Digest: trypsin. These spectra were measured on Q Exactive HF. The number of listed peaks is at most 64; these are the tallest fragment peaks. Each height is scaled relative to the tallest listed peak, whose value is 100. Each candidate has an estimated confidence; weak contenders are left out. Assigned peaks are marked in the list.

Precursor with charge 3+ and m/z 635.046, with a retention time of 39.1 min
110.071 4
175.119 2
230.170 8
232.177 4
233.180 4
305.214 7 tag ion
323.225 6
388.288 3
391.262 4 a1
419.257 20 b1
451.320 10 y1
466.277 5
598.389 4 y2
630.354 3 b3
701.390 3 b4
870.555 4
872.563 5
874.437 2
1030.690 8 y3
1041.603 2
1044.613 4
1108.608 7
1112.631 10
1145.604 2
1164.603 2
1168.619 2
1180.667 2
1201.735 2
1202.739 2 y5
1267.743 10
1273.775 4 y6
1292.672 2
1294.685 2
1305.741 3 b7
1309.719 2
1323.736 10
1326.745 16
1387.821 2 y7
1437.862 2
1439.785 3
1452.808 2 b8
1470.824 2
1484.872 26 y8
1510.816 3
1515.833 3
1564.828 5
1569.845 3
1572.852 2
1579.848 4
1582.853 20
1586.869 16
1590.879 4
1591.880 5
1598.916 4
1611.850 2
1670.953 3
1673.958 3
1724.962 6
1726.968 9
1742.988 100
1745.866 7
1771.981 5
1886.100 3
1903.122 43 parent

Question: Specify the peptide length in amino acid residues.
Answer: A total of 9 residues.

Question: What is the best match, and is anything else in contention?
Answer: [TMTpro]-NPNAGDK[TMTpro]FK[TMTpro] (99%)

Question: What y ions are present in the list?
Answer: y1, y2, y3, y5, y6, y7 and y8.

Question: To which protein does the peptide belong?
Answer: DnaJ homolog subfamily A member 2 (Dnaja2, O35824), residues 40 to 48.

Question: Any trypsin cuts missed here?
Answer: 1 missed: after K7.

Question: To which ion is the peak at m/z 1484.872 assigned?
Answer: The ion observed at m/z 1484.872 is y8. It represents the last 8 residues (PNAGDKFK), charge 1+.